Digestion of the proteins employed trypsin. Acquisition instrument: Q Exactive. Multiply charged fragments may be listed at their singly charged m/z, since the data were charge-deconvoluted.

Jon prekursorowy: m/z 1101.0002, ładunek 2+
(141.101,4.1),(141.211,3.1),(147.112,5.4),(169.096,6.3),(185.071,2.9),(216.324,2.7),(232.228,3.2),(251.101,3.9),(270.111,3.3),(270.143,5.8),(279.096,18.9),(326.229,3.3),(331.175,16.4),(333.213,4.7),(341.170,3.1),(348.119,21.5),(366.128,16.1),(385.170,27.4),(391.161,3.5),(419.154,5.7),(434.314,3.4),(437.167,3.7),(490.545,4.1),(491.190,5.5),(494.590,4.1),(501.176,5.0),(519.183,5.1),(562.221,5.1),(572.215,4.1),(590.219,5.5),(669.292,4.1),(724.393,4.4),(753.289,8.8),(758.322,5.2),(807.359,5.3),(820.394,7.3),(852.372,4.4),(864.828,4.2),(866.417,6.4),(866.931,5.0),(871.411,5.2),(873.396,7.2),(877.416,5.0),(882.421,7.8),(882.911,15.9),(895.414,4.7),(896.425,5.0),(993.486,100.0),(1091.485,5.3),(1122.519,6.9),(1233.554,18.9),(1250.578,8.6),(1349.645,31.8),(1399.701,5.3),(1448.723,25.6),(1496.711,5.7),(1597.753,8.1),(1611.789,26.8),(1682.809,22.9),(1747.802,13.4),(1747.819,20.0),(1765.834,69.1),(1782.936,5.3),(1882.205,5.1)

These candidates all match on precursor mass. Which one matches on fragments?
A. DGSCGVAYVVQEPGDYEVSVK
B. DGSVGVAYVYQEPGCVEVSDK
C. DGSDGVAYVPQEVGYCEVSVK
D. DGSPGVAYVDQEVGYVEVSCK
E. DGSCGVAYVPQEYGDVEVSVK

A: DGSCGVAYVVQEPGDYEVSVK.

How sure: 0.90
What each peak is: 147.11: y1, 333.21: y3, 724.39: y6, 896.43: y8, 993.49: y9, 1122.52: y10, 1250.58: y11, 1349.65: y12, 1448.72: y13, 1611.79: y14, 1682.81: y15, 519.18: b6, 590.22: b7, 753.29: b8, 852.37: b9, 1233.55: y11-NH3, 501.18: b6-H2O, 572.22: b7-H2O, 491.19: a6, 562.22: a7, 251.10: int(DY-CO), 279.10: int(DY)